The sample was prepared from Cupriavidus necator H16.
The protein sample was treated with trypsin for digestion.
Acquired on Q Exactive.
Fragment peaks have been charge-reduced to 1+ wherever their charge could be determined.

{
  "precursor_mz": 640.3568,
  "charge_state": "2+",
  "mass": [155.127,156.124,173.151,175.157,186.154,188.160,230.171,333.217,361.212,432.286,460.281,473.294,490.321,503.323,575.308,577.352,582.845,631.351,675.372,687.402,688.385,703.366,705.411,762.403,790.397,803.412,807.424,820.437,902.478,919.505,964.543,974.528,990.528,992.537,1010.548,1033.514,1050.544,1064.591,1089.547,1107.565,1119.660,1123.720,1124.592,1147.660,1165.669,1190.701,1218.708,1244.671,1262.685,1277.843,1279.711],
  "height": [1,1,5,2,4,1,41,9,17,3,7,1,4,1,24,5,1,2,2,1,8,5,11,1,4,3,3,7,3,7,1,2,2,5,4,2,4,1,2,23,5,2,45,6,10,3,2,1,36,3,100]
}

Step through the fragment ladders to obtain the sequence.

A precursor at m/z 640.3568 with charge 2+ means a neutral mass of 1278.699 Da.

y fragments, read from the C-terminus, starting with one water and one proton (19.018):
y2 490.321: +471.303 = a gap that may be K(+229.16) + N (this step gives no order)
y3 577.352: +87.031 = S
y4 705.411: +128.059 = Q
y5 820.437: +115.026 = D
y6 919.505: +99.068 = V
From the last y ion to the whole peptide (MH+): 360.20 = M with the terminal +229.16

Series: b; read from: N-terminus; start: a proton (1.007):
b1 361.212: +360.205 = M with the terminal +229.16
b2 460.281: +99.069 = V
b3 575.308: +115.027 = D
b4 703.366: +128.058 = Q
b5 790.397: +87.031 = S
b6 1147.660: +357.263 = K(+229.16)
How far from the last b ion to MH+ minus water? 114.04 = N

So the match is [+229.1629]-MVDQSK[+229.1629]N, and its mass works out to 1278.701 Da.

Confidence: 0.99
Assignments:
230.171	tag ion
333.217	a1
361.212	b1
432.286	a2
460.281	b2
473.294	y2-NH3
490.321	y2
575.308	b3
577.352	y3
631.351	precursor-H2O++
675.372	a4
687.402	y4-H2O
688.385	y4-NH3
703.366	b4
705.411	y4
762.403	a5
790.397	b5
803.412	y5-NH3
820.437	y5
902.478	y6-NH3
919.505	y6
1119.660	a6
1147.660	b6
1279.711	precursor